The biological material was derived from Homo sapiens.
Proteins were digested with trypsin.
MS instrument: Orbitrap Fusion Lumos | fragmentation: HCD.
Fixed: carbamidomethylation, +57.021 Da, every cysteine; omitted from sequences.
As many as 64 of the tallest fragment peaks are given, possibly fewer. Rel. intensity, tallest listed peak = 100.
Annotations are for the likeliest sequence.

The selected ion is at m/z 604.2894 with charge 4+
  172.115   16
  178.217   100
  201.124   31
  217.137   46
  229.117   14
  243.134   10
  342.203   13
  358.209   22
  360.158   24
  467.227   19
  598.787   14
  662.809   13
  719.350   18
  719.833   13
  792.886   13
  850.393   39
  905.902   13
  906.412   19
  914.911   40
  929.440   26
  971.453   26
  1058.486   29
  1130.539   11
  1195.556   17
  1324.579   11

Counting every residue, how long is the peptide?
Length: 18 residues.

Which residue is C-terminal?
Arginine, i.e. R.

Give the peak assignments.
  467.227 y3
  929.440 y6
  1058.486 y7
  1195.556 y8
  1324.579 y9
  662.809 y9 2+
  719.350 y10 2+
  792.886 y11 2+
  850.393 y12 2+
  914.911 y13 2+
  971.453 y14 2+
  360.158 b3
  905.902 y13-H2O 2+
  906.412 y13-NH3 2+
  217.137 a2
  201.124 internal LD-CO
  229.117 internal LD
  243.134 internal LE
  342.203 internal LDL

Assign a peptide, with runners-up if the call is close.
1. MLDLLEDFLEHEGYK[+114.0429]YER	high, 99%

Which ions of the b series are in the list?
b3.

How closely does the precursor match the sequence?
We calculate m/z 604.2888, so the error is +1.0 ppm.

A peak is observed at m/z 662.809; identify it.
The peak at m/z 662.809 comes from y9 2+, that is, the last 9 residues (EHEGYKYER), charge 2+.